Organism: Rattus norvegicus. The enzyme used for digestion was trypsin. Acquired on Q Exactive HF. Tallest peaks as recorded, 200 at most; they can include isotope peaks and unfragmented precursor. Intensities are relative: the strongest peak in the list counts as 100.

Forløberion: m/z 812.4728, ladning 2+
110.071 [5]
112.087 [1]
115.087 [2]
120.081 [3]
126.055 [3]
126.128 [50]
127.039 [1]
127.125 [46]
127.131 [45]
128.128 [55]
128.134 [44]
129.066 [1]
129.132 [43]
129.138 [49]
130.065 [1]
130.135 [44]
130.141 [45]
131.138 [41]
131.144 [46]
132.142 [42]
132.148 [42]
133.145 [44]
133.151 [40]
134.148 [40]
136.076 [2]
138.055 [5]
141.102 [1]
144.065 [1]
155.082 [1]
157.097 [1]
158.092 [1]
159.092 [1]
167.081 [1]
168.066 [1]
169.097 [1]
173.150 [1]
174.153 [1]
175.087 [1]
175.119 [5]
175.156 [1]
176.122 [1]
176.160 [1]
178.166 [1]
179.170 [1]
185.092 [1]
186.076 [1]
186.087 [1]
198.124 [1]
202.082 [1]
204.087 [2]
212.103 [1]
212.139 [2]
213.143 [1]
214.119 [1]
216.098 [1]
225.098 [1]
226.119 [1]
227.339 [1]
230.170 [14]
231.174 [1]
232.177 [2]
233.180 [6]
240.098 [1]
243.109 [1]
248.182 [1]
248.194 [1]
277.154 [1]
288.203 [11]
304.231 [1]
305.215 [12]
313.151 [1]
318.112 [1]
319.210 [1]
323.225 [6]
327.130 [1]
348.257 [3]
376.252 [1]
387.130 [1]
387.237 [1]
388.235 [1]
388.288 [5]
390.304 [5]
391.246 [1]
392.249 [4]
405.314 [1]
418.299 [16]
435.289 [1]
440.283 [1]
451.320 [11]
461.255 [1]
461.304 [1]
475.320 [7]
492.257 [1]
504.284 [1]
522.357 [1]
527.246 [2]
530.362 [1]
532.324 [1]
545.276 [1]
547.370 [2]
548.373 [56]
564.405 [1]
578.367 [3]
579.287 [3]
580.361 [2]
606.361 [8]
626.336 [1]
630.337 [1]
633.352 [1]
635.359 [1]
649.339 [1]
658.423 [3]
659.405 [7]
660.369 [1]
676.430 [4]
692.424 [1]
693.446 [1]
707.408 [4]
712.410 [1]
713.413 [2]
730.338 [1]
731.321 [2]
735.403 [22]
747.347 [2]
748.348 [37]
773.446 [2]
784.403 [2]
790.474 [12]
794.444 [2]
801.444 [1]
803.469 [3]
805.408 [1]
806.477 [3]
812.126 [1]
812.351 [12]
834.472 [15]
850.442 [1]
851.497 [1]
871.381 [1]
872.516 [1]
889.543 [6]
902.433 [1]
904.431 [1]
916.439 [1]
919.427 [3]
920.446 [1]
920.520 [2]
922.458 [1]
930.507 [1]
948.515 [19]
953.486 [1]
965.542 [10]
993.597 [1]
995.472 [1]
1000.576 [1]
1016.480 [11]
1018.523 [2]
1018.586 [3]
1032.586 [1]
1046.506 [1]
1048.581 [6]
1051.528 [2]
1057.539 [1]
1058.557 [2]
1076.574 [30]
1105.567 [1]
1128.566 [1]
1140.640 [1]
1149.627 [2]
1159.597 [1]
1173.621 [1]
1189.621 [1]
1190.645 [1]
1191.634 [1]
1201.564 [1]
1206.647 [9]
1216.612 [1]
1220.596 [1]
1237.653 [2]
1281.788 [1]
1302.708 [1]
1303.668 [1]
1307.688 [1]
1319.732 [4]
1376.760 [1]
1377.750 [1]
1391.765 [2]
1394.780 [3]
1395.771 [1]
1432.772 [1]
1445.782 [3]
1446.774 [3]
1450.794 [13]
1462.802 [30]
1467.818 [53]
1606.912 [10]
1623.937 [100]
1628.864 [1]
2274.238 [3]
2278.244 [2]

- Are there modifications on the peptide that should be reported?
  Yes. Modification list: a TMTpro tag on the N-terminus and a TMTpro tag on K9.

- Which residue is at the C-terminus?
  Lysine, symbol K.

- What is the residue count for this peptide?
  A total of 9 residues.

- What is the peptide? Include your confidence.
  #1 [TMTpro]-LGMEVNQPK[TMTpro] - 99%

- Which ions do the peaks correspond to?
  126.128 -> reporter ion | 127.125 -> reporter ion | 127.131 -> reporter ion | 128.128 -> reporter ion | 128.134 -> reporter ion | 129.132 -> reporter ion | 129.138 -> reporter ion | 130.135 -> reporter ion | 130.141 -> reporter ion | 131.138 -> reporter ion | 131.144 -> reporter ion | 132.142 -> reporter ion | 132.148 -> reporter ion | 133.145 -> reporter ion | 133.151 -> reporter ion | 134.148 -> reporter ion | 305.215 -> cleaved tag | 318.112 -> int GME | 390.304 -> a1 | 418.299 -> b1 | 451.320 -> y1 | 475.320 -> b2 | 530.362 -> y2-H2O | 548.373 -> y2 | 578.367 -> a3 | 606.361 -> b3 | 658.423 -> y3-H2O | 659.405 -> y3-NH3 | 676.430 -> y3 | 707.408 -> a4 | 735.403 -> b4 | 773.446 -> y4-NH3 | 790.474 -> y4 | 803.469 -> precursor-H2O^2 | 806.477 -> a5 | 834.472 -> b5 | 872.516 -> y5-NH3 | 889.543 -> y5 | 920.520 -> a6 | 930.507 -> b6-H2O | 948.515 -> b6 | 1000.576 -> y6-H2O | 1018.586 -> y6 | 1048.581 -> a7 | 1058.557 -> b7-H2O | 1076.574 -> b7 | 1149.627 -> y7 | 1173.621 -> b8 | 1189.621 -> y8-NH3 | 1206.647 -> y8 | 1623.937 -> precursor

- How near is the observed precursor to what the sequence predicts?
  Error in ppm: 0.0 (calculated m/z 812.4728).

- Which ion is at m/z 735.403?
  It is b4 at m/z 735.403: the first 4 residues (LGME), charge 1+.

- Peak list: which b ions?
  b1, b2, b3, b4, b5, b6, b7 and b8.